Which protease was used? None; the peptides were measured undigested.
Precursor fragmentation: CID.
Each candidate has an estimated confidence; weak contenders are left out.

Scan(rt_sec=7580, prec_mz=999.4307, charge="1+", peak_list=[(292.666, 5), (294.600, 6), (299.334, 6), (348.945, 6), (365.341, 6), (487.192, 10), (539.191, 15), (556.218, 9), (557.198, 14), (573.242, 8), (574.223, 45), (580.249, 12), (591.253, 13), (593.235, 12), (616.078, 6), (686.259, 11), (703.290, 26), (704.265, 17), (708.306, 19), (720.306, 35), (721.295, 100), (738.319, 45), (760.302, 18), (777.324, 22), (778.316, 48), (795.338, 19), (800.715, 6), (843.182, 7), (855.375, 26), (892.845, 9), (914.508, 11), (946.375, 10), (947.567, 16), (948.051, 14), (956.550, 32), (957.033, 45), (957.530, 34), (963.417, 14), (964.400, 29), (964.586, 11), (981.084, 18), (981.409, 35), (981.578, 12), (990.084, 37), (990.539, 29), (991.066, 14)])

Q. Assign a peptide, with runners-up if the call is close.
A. {"GSFQGNFGW": 0.99}

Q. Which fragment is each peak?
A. b6-H2O = 573.242 | b6-NH3 = 574.223 | y5 = 580.249 | b6 = 591.253 | y6 = 708.306 | b7-H2O = 720.306 | b7-NH3 = 721.295 | b7 = 738.319 | b8-H2O = 777.324 | b8-NH3 = 778.316 | b8 = 795.338 | y7 = 855.375 | parent-H2O = 981.409

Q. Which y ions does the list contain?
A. y5, y6 and y7.

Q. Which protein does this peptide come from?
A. Intersectin-2 (ITSN2, Q9NZM3), residues 799 to 807.

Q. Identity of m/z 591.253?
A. m/z 591.253 is labelled b6, which refers to the first 6 residues (GSFQGN), charge 1+.